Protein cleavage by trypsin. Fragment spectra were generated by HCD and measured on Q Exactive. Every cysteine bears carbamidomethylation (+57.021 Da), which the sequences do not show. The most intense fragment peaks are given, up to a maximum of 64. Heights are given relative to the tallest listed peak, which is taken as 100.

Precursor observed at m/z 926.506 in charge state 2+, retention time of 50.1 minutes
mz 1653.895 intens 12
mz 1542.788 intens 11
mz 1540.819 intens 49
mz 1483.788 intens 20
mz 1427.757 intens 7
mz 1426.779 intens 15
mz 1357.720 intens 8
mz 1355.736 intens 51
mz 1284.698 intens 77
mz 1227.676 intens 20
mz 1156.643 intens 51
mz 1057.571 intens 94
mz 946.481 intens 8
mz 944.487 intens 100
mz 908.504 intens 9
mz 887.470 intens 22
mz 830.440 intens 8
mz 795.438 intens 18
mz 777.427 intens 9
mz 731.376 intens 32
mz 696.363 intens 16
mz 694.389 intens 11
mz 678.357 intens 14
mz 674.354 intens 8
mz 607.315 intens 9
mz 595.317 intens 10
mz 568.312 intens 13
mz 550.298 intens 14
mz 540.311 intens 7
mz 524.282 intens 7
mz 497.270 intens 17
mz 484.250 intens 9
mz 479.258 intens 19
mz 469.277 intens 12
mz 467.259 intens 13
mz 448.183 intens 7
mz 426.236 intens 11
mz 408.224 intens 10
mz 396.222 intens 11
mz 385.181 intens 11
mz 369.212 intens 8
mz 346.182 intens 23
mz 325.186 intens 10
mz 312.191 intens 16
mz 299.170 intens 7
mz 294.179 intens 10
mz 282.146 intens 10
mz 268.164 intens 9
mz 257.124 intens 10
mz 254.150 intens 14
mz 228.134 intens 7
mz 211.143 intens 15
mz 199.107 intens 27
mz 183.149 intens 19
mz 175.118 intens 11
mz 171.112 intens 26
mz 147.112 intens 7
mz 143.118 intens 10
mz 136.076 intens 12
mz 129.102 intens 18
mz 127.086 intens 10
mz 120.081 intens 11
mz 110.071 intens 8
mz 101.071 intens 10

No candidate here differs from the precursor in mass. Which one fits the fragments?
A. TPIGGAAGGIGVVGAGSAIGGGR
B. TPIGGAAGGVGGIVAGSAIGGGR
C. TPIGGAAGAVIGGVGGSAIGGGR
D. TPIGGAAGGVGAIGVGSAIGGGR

Answer C: TPIGGAAGAVIGGVGGSAIGGGR.

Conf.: 99%
Peak annotations: 171.112 (a2+), 175.118 (y1+), 183.149 (PI-CO internal), 199.107 (b2+), 211.143 (PI internal), 228.134 (IGG internal), 257.124 (GGAA internal), 268.164 (PIG internal), 294.179 (b3-H2O+), 299.170 (IGGA internal), 312.191 (b3+), 325.186 (PIGG internal), 346.182 (y4+), 369.212 (b4+), 396.222 (PIGGA internal), 408.224 (b5-H2O+), 426.236 (b5+), 467.259 (PIGGAA internal), 469.277 (a6+), 479.258 (b6-H2O+), 497.270 (b6+), 540.311 (a7+), 550.298 (b7-H2O+), 568.312 (b7+), 607.315 (b8-H2O+), 674.354 (y8+), 678.357 (b9-H2O+), 696.363 (b9+), 731.376 (y9+), 777.427 (b10-H2O+), 795.438 (b10+), 830.440 (y10+), 887.470 (y11+), 908.504 (b11+), 944.487 (y12+), 1057.571 (y13+), 1156.643 (y14+), 1227.676 (y15+), 1284.698 (y16+), 1355.736 (y17+), 1426.779 (y18+), 1483.788 (y19+), 1540.819 (y20+), 1653.895 (y21+)